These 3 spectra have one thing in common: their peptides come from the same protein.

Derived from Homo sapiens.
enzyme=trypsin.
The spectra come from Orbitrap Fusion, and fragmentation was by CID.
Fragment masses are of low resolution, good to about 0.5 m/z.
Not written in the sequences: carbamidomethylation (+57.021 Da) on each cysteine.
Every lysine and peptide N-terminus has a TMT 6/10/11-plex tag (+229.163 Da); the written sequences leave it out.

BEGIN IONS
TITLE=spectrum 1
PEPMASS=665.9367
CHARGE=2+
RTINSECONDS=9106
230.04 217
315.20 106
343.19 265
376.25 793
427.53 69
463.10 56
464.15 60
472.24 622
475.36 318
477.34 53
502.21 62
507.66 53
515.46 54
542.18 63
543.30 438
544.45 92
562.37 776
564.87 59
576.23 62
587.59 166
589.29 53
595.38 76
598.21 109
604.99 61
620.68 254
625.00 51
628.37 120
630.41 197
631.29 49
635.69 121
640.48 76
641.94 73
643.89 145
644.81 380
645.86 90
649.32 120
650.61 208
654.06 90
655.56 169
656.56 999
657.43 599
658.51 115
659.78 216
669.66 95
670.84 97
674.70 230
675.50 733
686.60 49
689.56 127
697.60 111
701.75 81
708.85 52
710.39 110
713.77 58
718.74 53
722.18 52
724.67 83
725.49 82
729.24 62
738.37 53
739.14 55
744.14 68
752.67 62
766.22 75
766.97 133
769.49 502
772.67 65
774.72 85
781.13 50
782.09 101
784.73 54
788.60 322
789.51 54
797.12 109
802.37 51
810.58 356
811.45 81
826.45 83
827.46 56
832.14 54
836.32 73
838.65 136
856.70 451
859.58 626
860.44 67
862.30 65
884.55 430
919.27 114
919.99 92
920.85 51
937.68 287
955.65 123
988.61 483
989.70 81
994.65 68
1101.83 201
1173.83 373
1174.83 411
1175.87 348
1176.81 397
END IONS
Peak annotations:
376.25	y1
475.36	y2
562.37	y3
675.50	y4
788.60	y5
859.58	y6
988.61	y7
343.19	b1
472.24	b2
543.30	b3
769.49	b5
955.65	b7
937.68	b7-H2O
315.20	a1
515.46	a3
628.37	a4
544.45	b3 13C
789.51	y5 13C
860.44	y6 13C
989.70	y7 13C
Possible peptides:
1) LEALLSVK (near certain, 99%)

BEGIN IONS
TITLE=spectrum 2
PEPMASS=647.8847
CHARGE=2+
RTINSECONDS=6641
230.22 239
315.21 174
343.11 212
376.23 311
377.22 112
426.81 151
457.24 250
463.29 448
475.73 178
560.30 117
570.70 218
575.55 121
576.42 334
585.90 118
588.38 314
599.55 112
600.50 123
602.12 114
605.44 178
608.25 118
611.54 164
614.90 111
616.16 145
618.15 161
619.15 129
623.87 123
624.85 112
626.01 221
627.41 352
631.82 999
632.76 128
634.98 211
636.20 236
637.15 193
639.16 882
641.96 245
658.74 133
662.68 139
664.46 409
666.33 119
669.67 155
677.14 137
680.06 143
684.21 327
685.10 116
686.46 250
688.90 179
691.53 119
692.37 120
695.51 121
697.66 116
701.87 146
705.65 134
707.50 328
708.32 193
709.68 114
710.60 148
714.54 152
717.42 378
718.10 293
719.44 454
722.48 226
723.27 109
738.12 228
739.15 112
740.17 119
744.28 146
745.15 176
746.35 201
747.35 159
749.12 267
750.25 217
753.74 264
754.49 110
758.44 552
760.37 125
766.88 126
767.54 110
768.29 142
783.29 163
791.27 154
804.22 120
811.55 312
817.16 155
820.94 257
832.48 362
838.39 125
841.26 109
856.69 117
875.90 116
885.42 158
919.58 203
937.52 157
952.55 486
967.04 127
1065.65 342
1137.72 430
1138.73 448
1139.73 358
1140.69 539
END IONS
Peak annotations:
376.23	y1
463.29	y2
576.42	y3
707.50	y4
952.55	y6
457.24	b2
588.38	b3
719.44	b4
832.48	b5
919.58	b6
315.21	a1
560.30	a3
639.16	prec-H2O²⁺
377.22	y1 13C
708.32	y4 13C
Possible peptides:
1) LNMMLSK (near certain, 99%)

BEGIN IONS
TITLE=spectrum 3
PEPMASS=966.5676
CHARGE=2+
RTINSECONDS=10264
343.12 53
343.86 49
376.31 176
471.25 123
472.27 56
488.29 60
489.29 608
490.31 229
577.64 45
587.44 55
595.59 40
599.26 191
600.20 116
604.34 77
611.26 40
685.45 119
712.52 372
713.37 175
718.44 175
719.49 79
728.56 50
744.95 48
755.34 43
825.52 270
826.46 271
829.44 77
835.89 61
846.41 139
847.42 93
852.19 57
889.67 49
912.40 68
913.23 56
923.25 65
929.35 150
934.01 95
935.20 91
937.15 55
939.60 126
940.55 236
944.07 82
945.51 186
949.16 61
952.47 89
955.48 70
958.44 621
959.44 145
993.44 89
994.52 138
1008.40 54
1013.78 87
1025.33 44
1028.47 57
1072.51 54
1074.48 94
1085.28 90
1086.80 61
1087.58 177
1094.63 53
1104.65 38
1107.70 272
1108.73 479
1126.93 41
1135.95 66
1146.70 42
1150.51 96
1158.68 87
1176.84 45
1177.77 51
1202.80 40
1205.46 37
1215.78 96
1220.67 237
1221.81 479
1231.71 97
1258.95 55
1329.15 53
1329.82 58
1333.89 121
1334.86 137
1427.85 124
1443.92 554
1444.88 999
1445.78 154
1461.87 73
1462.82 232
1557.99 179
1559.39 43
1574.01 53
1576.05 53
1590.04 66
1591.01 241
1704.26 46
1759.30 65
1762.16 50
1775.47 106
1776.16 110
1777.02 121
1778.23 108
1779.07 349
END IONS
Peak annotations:
376.31	y1
489.29	y2
604.34	y3
718.44	y4
846.41	y5
993.44	y6
1107.70	y7
1220.67	y8
1333.89	y9
1461.87	y10
1590.04	y11
343.12	b1
471.25	b2
599.26	b3
712.52	b4
825.52	b5
939.60	b6
1086.80	b7
1443.92	b10
587.44	y3-NH3
829.44	y5-NH3
1202.80	y8-H2O
1444.88	y10-NH3
958.44	prec-NH3²⁺
490.31	y2 13C
713.37	b4 13C
719.49	y4 13C
847.42	y5 13C
1445.78	y10-NH3 13C
Possible peptides:
1) LQQILNFQNDLK (near certain, 99%)

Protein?
Nesprin-1 (SYNE1, Q8NF91).